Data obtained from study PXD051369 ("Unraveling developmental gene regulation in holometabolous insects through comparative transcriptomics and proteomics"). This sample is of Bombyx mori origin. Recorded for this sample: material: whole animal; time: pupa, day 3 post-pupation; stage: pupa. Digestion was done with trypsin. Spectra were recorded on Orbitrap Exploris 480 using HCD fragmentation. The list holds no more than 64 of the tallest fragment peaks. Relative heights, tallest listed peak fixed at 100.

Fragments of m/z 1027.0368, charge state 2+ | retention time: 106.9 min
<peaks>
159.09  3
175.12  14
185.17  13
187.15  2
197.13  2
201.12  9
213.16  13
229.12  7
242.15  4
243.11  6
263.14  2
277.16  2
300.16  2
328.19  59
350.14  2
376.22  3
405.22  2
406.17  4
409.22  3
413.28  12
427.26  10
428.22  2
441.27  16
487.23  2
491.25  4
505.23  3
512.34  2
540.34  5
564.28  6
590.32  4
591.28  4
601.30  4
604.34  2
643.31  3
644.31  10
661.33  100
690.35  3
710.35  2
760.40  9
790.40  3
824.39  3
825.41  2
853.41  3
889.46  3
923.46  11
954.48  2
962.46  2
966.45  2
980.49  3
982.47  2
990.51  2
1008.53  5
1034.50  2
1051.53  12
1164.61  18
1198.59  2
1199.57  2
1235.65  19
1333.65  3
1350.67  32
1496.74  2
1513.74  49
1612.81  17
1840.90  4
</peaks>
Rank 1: IVDIVYN[+0.9840]ALQYVPPYER (almost certain, 99%)
Modifications: deamidation on N7
Molecular formula: C97H145N21O28
Mass error: +1.1 ppm
Explained intensity: 84%
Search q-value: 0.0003
Protein: Arylphorin subunit alpha (A0A8R2C8Y4)
Measured neutral mass: 2052.059 Da
Labelled peaks:
661.33  y5
328.19  b3
1513.74  y12
1350.67  y11
1235.65  y10
1164.61  y9
1612.81  y13
441.27  b4
175.12  y1
213.16  b2
185.17  a2
1051.53  y8
413.28  a4
923.46  y7
427.26  internal VDIV
644.31  y5-NH3
760.40  y6
201.12  internal DI-CO
229.12  internal DI
564.28  y4
540.34  b5
491.25  internal DIVY
242.15  internal LQ
889.46  b8
1333.65  y11-NH3
376.22  internal IVY
263.14  internal VY
405.22  internal LQY
1034.50  y8-NH3
197.13  internal VP
300.16  internal N[+0.9840]AL
350.14  internal YN[+0.9840]A
428.22  internal N[+0.9840]ALQ